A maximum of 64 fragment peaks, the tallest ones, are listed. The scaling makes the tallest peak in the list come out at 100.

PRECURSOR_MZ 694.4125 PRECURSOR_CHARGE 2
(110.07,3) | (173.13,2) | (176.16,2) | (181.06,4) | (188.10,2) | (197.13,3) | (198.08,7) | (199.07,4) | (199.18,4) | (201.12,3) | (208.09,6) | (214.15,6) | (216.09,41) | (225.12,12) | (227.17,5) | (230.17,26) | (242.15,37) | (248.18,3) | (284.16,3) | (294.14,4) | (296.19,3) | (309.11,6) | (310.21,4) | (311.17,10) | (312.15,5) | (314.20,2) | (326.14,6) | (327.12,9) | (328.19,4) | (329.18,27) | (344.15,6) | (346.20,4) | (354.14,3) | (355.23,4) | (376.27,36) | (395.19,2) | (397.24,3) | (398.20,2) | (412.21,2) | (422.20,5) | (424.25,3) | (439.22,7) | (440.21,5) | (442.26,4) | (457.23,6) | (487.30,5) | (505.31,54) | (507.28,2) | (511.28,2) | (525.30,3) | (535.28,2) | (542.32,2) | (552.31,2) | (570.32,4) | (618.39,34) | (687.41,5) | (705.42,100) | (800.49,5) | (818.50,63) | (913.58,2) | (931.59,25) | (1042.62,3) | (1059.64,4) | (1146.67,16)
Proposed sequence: LQSQLLSIEK(tmt), more likely than not, 80%; LQSQLLSLEK(tmt), less likely, 20%
Identified fragments (best match):
- 173.13: LS-CO internal
- 188.10: QS-CO internal
- 198.08: QS-H2O internal
- 199.18: LL-CO internal
- 201.12: LS internal
- 214.15: a2+
- 216.09: QS internal
- 225.12: b2-NH3+
- 227.17: LL internal
- 230.17: cleaved tag
- 242.15: b2+
- 296.19: LLS-H2O internal
- 311.17: b3-H2O+
- 312.15: b3-NH3+
- 314.20: LLS internal
- 326.14: QSQ-H2O internal
- 329.18: b3+
- 344.15: QSQ internal
- 355.23: QLL internal
- 376.27: y1+
- 439.22: b4-H2O+
- 440.21: b4-NH3+
- 442.26: SQLL internal
- 457.23: b4+
- 487.30: y2-H2O+
- 505.31: y2+
- 542.32: a5+
- 552.31: b5-H2O+
- 570.32: b5+
- 618.39: y3+
- 687.41: y4-H2O+
- 705.42: y4+
- 800.49: y5-H2O+
- 818.50: y5+
- 913.58: y6-H2O+
- 931.59: y6+
- 1042.62: y7-NH3+
- 1059.64: y7+
- 1146.67: y8+

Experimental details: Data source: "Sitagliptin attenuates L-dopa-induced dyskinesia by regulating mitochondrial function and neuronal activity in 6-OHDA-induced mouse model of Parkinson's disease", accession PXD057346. The sample is from Mus musculus. The sample: run type: fraction series; material: striatum; mixed conditions: vehicle + L-dopa and sitagliptin + L-dopa; fraction: fraction 01. Proteolysis: trypsin. Instrument = Orbitrap Exploris 240; fragmentation = HCD.